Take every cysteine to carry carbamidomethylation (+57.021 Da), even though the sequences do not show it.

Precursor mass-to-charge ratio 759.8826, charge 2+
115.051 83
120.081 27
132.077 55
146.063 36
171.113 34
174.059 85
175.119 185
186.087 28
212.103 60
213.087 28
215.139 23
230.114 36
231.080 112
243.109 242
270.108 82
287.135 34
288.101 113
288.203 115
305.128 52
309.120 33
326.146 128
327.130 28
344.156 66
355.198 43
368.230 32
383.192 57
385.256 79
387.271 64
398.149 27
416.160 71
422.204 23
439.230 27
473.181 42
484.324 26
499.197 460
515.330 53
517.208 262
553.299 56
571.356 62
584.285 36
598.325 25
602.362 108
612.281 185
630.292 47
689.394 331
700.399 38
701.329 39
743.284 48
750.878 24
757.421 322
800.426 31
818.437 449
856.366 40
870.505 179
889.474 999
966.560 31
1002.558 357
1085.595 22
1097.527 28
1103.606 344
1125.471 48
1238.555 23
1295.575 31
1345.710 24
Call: [+42.0106]-MGGQTLAESSQVLR, probability 99%
Modified residues: acetylation on the N-terminus
Chemical formula: C62H107N19O23S
Error: -0.1 ppm
Matched intensity: 74%
Backbone bonds with an ion: 13 of 13
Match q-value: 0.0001
Protein: Photosystem I assembly protein Ycf4 (ycf4, P72705)
Position in protein: 1-14
Taxon: Synechocystis sp.
Neutral mass: 1517.751 Da
Peak labels:
115.051 83 internal GG
120.081 27 none
132.077 55 none
146.063 36 a1
171.113 34 none
174.059 85 b1
175.119 185 y1
186.087 28 internal GQ
212.103 60 internal QT-H2O
213.087 28 none
215.139 23 internal TL
230.114 36 internal QT
231.080 112 b2
243.109 242 internal GGQ
270.108 82 none
287.135 34 internal GQT
288.101 113 b3
288.203 115 y2
305.128 52 none
309.120 33 none
326.146 128 none
327.130 28 none
344.156 66 internal GGQT
355.198 43 none
368.230 32 none
383.192 57 none
385.256 79 none
387.271 64 y3
398.149 27 b4-H2O
416.160 71 b4
422.204 23 none
439.230 27 none
473.181 42 none
484.324 26 none
499.197 460 b5-H2O
515.330 53 y4
517.208 262 b5
553.299 56 none
571.356 62 none
584.285 36 none
598.325 25 none
602.362 108 y5
612.281 185 b6-H2O
630.292 47 b6
689.394 331 y6
700.399 38 none
701.329 39 b7
743.284 48 none
750.878 24 precursor-H2O++
757.421 322 none
800.426 31 y7-H2O
818.437 449 y7
856.366 40 none
870.505 179 none
889.474 999 y8
966.560 31 none
1002.558 357 y9
1085.595 22 y10-H2O
1097.527 28 none
1103.606 344 y10
1125.471 48 none
1238.555 23 none
1295.575 31 none
1345.710 24 y13

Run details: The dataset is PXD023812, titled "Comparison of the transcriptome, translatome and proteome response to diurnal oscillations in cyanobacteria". Sample origin: Synechocystis sp. PCC 6803 substr. GT-I. Sample details: strain: PCC 6803 substrain GT-I; material: cells; medium: BG-11; setting: turbidostat photobioreactor, artificial day-night light regime, 7% CO2. enzyme=trypsin. Which instrument and fragmentation? Q Exactive HF and HCD.